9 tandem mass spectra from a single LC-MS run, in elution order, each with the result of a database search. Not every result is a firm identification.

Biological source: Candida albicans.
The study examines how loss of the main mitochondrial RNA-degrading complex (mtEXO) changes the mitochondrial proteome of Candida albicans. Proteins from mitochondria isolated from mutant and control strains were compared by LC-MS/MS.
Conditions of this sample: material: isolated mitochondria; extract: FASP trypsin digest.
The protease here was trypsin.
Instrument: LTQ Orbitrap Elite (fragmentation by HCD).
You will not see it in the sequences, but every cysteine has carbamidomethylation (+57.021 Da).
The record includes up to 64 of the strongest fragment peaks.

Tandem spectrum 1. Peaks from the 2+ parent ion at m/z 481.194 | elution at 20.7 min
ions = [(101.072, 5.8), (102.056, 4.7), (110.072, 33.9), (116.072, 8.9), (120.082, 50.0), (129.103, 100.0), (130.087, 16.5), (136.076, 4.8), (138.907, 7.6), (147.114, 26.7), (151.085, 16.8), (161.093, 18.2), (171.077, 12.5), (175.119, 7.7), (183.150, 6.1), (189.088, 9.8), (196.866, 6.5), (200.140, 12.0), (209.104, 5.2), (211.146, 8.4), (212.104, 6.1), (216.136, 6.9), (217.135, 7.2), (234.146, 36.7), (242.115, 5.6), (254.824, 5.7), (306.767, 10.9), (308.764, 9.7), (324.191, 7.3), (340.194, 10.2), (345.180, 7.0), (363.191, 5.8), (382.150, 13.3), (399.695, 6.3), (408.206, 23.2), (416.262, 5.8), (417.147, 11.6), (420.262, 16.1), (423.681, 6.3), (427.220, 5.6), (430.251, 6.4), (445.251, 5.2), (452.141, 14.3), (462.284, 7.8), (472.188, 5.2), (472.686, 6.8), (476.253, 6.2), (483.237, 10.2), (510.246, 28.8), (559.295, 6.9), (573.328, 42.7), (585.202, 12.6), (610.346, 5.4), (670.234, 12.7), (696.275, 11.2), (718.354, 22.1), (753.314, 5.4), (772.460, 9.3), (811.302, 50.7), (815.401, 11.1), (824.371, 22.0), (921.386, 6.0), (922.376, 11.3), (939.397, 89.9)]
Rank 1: not identified
Precursor neutral mass: 960.373 Da

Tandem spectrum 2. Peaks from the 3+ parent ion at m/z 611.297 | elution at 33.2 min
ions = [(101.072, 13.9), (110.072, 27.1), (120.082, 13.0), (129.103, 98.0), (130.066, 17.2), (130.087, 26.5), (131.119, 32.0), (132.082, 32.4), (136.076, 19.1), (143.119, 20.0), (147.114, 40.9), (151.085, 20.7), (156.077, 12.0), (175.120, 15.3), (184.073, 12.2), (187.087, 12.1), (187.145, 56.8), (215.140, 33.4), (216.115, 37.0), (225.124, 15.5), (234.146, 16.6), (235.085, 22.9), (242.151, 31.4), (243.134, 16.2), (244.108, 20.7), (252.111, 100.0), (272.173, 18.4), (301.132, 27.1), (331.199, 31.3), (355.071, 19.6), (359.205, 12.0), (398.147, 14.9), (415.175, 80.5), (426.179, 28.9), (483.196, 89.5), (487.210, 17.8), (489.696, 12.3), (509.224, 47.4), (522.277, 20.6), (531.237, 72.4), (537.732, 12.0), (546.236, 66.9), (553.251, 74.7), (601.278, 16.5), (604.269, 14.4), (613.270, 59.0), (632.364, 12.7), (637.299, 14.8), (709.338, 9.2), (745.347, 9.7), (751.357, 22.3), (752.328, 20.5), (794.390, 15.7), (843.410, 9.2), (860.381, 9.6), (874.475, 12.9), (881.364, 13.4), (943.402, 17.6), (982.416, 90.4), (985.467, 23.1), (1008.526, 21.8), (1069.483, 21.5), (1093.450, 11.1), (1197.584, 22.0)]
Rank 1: no confident match
Precursor neutral mass: 1830.869 Da

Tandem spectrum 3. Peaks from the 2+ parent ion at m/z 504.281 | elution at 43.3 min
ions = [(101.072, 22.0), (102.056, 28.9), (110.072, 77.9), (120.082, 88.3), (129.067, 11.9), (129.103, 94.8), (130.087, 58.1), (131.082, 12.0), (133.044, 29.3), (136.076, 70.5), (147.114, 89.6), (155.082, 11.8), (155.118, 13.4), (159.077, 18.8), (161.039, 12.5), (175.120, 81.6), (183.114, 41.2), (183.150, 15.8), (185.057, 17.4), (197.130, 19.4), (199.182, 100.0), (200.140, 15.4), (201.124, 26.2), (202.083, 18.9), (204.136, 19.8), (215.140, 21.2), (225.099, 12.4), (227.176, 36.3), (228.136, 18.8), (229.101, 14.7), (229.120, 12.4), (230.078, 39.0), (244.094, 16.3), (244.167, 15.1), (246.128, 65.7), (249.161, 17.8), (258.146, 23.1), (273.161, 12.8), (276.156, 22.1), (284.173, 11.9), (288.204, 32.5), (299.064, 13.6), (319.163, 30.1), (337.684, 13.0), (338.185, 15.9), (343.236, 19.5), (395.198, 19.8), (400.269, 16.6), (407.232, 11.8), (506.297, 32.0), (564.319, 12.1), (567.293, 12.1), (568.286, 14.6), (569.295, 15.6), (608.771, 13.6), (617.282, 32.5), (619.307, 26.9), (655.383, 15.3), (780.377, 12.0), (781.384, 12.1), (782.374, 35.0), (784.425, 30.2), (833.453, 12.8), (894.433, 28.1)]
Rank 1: no confident match
Precursor neutral mass: 1006.547 Da

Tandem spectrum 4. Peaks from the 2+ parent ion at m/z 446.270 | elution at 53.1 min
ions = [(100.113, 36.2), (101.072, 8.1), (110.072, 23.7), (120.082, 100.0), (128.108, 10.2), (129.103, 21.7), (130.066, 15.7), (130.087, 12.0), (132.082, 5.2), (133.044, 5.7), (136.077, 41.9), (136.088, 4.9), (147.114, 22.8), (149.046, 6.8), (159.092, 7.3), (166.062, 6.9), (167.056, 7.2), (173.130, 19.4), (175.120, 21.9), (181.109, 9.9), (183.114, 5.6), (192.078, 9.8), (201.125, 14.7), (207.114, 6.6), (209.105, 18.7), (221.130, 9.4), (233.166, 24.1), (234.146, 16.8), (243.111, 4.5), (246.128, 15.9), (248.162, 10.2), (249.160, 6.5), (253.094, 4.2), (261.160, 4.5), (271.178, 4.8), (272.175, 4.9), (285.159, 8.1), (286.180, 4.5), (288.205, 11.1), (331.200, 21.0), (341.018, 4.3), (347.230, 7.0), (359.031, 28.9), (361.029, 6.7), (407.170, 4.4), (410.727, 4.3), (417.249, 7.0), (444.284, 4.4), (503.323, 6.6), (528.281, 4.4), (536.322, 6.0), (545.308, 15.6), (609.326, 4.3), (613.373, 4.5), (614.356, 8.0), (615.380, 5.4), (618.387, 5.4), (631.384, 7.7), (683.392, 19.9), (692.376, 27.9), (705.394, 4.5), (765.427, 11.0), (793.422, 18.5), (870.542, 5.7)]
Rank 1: FLQGVVTK
Estimated confidence: likely
Precursor neutral mass: 890.525 Da
Peak identities:
| m/z | ion |
|---|---|
| 101.072 | Imm-Q |
| 120.082 | Imm-F |
| 129.103 | y1-H2O |
| 130.087 | y1-NH3 |
| 147.114 | y1 |
| 233.166 | a2 |
| 248.162 | y2 |
| 261.160 | b2 |
| 285.159 | int. QGV |
| 347.230 | y3 |
| 503.323 | y5 |
| 528.281 | b5-NH3 |
| 545.308 | b5 |
| 613.373 | y6-H2O |
| 614.356 | y6-NH3 |
| 631.384 | y6 |

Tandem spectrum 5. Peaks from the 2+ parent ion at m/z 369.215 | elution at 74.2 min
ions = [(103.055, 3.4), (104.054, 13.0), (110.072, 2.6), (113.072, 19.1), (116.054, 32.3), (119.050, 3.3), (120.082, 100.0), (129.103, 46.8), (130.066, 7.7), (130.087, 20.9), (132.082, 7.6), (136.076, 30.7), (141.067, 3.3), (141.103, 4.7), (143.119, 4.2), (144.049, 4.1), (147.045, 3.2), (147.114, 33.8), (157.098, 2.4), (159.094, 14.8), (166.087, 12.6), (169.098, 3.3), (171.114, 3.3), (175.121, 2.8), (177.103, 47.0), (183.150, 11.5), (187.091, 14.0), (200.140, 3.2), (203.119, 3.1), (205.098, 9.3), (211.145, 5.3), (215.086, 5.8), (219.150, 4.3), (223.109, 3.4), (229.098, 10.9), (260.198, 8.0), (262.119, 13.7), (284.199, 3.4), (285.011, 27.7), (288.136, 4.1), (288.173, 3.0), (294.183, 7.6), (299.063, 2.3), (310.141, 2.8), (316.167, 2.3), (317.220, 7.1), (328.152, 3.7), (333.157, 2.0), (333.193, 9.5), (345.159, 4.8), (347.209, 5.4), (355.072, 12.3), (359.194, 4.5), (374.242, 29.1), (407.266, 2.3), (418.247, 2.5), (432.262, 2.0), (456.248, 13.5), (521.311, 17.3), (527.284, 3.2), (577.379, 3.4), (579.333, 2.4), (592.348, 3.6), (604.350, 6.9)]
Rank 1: no peptide assigned
Precursor neutral mass: 736.415 Da

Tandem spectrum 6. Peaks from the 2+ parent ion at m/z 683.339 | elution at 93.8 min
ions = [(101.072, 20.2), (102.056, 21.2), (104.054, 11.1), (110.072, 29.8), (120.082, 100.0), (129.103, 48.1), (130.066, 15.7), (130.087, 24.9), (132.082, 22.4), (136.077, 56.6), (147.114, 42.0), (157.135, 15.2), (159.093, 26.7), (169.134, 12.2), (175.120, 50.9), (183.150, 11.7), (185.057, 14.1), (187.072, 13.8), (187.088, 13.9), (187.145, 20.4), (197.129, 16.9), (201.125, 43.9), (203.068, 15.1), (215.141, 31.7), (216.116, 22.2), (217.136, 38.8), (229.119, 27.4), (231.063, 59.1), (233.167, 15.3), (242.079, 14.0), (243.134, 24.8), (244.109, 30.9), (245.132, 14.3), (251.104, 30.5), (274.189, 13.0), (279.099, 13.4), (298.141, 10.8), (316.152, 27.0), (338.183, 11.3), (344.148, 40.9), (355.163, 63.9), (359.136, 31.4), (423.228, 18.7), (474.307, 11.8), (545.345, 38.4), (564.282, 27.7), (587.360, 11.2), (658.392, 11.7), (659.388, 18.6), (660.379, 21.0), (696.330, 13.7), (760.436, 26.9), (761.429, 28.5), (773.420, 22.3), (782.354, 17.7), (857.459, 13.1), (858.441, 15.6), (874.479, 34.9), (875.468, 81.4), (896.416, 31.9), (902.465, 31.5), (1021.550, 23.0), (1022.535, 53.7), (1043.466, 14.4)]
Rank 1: none found
Precursor neutral mass: 1364.663 Da

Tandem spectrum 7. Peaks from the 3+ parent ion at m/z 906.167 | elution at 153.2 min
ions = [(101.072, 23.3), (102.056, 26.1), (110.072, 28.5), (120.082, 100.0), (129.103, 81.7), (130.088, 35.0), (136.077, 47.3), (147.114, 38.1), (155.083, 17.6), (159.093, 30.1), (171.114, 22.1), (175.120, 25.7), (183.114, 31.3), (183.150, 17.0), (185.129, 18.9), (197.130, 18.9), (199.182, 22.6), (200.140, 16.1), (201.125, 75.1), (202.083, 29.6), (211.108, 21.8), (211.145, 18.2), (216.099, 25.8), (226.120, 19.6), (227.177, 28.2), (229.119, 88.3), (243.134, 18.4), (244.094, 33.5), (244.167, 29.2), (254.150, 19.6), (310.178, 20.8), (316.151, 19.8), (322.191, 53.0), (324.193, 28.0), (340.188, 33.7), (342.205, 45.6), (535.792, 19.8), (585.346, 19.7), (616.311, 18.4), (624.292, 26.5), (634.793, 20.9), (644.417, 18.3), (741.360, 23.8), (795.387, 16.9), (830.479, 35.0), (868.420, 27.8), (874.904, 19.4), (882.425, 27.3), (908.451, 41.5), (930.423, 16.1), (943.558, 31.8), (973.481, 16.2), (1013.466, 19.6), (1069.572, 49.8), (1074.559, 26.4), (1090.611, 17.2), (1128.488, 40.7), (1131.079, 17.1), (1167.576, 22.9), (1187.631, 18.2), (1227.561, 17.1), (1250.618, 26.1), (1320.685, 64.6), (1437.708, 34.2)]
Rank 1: unknown
Precursor neutral mass: 2715.479 Da

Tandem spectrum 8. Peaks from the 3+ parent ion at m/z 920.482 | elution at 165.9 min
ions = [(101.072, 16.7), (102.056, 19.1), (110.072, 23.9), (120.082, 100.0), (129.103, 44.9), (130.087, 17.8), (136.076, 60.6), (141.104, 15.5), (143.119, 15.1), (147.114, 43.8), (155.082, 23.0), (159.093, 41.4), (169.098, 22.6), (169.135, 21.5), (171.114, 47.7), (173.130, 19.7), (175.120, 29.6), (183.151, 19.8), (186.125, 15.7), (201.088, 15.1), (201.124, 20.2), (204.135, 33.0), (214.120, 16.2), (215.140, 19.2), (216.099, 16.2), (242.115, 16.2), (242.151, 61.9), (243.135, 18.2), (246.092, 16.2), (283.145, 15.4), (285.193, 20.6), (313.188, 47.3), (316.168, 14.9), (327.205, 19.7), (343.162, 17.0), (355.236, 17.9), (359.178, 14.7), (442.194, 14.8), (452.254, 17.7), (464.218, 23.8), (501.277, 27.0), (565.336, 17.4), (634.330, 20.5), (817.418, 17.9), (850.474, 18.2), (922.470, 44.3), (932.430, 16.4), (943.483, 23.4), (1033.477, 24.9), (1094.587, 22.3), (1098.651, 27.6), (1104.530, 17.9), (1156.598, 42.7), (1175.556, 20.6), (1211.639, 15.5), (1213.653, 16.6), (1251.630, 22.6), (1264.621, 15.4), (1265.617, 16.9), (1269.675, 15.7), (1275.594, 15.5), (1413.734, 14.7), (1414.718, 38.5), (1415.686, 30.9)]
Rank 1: not identified
Precursor neutral mass: 2758.424 Da

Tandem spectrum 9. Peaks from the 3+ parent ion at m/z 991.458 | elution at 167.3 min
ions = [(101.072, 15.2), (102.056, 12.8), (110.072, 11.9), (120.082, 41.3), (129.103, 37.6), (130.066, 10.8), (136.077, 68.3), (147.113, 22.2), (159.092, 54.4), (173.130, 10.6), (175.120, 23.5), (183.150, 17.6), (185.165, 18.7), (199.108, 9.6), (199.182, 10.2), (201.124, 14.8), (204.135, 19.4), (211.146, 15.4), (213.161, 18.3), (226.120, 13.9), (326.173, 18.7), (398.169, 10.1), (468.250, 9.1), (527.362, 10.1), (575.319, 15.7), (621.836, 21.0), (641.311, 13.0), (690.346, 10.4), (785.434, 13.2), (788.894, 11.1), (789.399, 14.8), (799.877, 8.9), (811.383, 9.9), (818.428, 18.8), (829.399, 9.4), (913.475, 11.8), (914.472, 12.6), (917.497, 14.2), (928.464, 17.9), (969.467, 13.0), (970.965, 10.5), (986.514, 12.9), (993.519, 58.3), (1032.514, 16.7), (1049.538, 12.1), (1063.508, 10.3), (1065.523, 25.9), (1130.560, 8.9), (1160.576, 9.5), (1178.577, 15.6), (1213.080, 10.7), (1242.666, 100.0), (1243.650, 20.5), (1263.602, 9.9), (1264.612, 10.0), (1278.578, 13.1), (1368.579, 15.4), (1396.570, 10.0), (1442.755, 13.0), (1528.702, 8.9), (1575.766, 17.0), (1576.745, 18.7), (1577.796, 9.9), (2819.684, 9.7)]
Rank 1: none found
Precursor neutral mass: 2971.352 Da